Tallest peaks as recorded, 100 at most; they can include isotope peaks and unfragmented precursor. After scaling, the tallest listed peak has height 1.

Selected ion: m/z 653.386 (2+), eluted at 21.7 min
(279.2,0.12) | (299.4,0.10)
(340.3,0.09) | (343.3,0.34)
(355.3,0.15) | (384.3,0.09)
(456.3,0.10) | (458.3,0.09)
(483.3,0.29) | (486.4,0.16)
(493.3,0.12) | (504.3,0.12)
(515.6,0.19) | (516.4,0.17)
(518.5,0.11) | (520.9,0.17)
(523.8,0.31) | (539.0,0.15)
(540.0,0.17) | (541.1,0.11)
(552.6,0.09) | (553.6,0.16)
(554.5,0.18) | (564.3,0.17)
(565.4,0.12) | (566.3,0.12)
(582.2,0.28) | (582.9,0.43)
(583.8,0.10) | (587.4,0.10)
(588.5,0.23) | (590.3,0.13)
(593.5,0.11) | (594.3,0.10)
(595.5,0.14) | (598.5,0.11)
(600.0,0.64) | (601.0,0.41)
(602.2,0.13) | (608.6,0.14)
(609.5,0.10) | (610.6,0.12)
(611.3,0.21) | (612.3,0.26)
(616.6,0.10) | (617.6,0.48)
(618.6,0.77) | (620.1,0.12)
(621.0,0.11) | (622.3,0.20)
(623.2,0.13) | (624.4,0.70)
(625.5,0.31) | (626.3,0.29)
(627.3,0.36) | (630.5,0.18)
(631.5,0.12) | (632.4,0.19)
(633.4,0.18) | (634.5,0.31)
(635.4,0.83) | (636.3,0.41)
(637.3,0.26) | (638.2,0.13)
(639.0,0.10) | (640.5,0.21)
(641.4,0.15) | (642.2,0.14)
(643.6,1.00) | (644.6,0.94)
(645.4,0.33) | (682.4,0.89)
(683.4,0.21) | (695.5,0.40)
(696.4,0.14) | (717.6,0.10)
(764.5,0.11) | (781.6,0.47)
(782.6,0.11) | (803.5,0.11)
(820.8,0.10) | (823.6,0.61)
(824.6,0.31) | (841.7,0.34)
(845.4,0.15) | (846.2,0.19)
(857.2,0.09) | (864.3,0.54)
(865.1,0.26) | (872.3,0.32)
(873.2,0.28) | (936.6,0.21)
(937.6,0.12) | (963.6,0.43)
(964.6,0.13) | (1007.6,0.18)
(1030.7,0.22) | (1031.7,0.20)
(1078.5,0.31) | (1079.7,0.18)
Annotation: 299.4: b(3), 343.3: y(3), 456.3: y(4), 483.3: b(5), 611.3: b(6), 624.4: y(6), 625.5: y(6) iso1, 682.4: b(7), 683.4: b(7) iso1, 695.5: y(7), 696.4: y(7) iso1, 823.6: y(8), 824.6: y(8) iso1, 936.6: y(9), 937.6: y(9) iso1, 963.6: b(10), 964.6: b(10) iso1, 1007.6: y(10), 1078.5: y(11), 1079.7: y(11) iso1
Shortlist:
#1 VQAAIQAPALPAR (99%)
Formula: C58H100N18O16; Monoisotopic mass: 1304.7565 Da; Intensity explained: 25%; Protein match: Kinesin-like protein (LINF_130021600, A0A6L0WY71); Position in protein: 97-109; Precursor neutral mass: 1304.757 Da; Order taken from the database: V1-Q2, P8-A9, P11-R13

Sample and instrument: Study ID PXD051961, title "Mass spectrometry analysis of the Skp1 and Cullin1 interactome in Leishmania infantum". The material is from Leishmania infantum. Affinity purification–mass spectrometry was used to define the interactomes of the Cullin-1-RING ligase components SKP1 and CUL1 in Leishmania infantum promastigotes. Lines expressing endogenously tagged 3xmyc-mCherry::SKP1 or 3xmyc-mCherry::CUL1 (three replicates each) were immunoprecipitated with anti-myc beads and compared to the untagged parental Cas9 T7 line (two replicates) as a negative control. The sample: material: promastigote cells; genotype: parental Cas9 T7 (untagged control); treatment: anti-myc pull-down, no bait (control); extract: anti-myc immunoprecipitate, on-bead tryptic digest. The protease here was trypsin. Acquisition: CID on LTQ Orbitrap Velos. Expect fragment mass errors of up to 0.5 m/z.